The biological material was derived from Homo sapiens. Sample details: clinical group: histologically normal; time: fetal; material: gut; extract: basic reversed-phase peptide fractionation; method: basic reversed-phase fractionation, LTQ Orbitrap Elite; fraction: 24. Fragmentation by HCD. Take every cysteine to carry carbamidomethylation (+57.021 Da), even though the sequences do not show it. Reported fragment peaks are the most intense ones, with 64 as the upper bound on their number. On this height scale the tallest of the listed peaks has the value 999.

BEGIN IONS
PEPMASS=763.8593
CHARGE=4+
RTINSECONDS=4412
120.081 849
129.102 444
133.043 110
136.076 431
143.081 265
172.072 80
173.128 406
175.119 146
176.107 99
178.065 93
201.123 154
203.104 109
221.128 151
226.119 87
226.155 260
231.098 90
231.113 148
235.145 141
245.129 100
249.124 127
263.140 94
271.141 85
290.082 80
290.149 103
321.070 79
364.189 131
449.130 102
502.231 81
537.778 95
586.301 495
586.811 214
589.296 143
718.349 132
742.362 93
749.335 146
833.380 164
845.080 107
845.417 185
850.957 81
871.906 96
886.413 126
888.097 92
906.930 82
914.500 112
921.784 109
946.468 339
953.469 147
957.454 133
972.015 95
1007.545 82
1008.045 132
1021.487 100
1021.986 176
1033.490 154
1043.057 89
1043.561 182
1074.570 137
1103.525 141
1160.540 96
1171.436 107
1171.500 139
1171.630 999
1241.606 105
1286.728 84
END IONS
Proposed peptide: AAFTECCQAADKAACLLPKLDELRDEG
Confidence in the match: 0.90
Elemental formula: C127H206N36O45S3 | Error: -0.6 ppm | Share of listed intensity explained: 46% | Backbone bonds with an ion: 14 of 26 | Protein match: Albumin (ALB, P02768) | Neutral mass: 3051.408 Da
Assigned peaks:
120.081: F immonium
143.081: b_2+
290.149: b_3+
502.231: b_5-H2O+
537.778: y_9++
586.301: y_10++
589.296: y_5+
718.349: y_6+
833.380: y_7+
845.080: y_22+++
845.417: y_22+++ isotope
888.097: y_23+++
914.500: y_16++
921.784: y_24+++
946.468: y_8+
972.015: y_17++
1007.545: y_18++
1008.045: y_18++ isotope
1043.057: y_19++
1043.561: y_19++ isotope
1074.570: y_9+
1171.630: y_10+